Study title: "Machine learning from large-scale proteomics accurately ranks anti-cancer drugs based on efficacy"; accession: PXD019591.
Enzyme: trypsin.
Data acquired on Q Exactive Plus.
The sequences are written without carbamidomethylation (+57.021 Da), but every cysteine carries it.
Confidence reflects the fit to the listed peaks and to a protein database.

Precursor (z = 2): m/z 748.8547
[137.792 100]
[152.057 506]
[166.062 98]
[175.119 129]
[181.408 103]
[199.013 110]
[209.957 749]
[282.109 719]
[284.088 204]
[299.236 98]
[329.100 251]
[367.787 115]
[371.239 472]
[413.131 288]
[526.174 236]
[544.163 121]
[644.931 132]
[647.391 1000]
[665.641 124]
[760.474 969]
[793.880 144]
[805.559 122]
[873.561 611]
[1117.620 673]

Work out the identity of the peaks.
175.119: y_1 +R
371.239: y_3 +PV
647.391: y_5 +YL
760.474: y_6 +L
873.561: y_7 +L
1117.620: y_9 +DE
282.109: b_3-98
526.174: b_5-98

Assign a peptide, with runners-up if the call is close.
S(+79.97)PDDELLYLPVR, probability 0.99

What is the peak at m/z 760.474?
The peak at m/z 760.474 is y_6: the last 6 residues (LYLPVR), charge 1+.

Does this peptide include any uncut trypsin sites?
None were missed.

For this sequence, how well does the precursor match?
The error is -0.8 ppm relative to the theoretical m/z of 748.8553.